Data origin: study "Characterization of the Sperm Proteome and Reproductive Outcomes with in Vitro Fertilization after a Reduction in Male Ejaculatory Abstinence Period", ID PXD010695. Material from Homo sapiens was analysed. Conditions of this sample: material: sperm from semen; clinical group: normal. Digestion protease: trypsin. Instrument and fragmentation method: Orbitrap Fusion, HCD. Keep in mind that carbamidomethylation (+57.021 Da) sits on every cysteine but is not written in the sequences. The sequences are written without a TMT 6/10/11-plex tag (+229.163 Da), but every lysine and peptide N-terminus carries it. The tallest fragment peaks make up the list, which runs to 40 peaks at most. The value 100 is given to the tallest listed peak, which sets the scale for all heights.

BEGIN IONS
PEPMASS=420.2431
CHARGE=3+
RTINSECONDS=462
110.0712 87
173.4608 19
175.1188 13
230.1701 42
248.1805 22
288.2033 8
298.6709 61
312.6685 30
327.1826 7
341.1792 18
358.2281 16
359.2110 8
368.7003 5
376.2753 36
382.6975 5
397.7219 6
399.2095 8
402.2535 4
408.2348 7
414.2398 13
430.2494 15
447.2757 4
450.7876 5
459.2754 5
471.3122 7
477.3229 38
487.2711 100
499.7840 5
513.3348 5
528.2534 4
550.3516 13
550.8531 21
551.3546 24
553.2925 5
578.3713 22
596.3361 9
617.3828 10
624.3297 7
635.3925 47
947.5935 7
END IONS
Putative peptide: EAGHGTTK - 99%
PTMs: only the fixed ones; Monoisotopic mass: 1257.7083 Da; Bond coverage: 7 of 7; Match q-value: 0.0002; Organism: Homo sapiens; Stretches of unproven order: none
Explained peaks: 376.2753 (y1) | 477.3229 (y2) | 578.3713 (y3) | 635.3925 (y4) | 359.2110 (b1) | 430.2494 (b2) | 487.2711 (b3) | 624.3297 (b4) | 312.6685 (b4²⁺) | 341.1792 (b5²⁺) | 617.3828 (y4-H2O) | 382.6975 (b6-H2O²⁺) | 402.2535 (a2) | 459.2754 (a3) | 596.3361 (a4) | 414.2398 (p-H2O³⁺) | 110.0712 (Imm-H) | 230.1701 (cleaved tag)